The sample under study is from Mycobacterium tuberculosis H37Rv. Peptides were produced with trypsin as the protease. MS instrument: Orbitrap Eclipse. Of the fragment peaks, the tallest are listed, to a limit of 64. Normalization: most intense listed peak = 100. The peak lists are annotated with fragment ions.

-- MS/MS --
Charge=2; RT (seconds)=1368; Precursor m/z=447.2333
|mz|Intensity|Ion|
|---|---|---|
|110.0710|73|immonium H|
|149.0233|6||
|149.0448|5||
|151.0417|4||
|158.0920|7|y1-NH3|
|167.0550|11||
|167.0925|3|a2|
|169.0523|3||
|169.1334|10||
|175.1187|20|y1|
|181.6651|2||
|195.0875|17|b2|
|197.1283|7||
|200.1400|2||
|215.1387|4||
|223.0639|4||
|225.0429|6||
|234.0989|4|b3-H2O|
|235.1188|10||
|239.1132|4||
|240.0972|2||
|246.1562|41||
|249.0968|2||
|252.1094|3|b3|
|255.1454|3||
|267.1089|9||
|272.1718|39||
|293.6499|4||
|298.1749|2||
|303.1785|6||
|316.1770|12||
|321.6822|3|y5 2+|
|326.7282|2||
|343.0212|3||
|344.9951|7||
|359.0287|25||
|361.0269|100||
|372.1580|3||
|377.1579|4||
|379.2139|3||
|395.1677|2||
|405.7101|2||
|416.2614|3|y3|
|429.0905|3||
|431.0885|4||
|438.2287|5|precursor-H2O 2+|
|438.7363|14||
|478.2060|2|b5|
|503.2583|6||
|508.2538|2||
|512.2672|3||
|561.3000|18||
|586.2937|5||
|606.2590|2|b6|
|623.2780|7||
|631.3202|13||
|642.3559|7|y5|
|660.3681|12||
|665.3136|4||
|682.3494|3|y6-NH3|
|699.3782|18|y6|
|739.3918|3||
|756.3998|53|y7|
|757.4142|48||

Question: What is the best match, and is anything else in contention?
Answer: HGGPEQLR, very high, 99%

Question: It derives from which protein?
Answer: Phosphatidylinositol mannoside acyltransferase (patA, P9WMB5), residues 56 to 63.

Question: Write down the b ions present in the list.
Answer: b2, b3, b5 and b6.

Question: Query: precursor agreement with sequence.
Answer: Taking 447.2330 as the calculated m/z, the error equals +0.6 ppm.

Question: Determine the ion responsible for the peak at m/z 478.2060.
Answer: The ion b5 gives the peak at m/z 478.2060; it corresponds to the first 5 residues (HGGPE), charge 1+.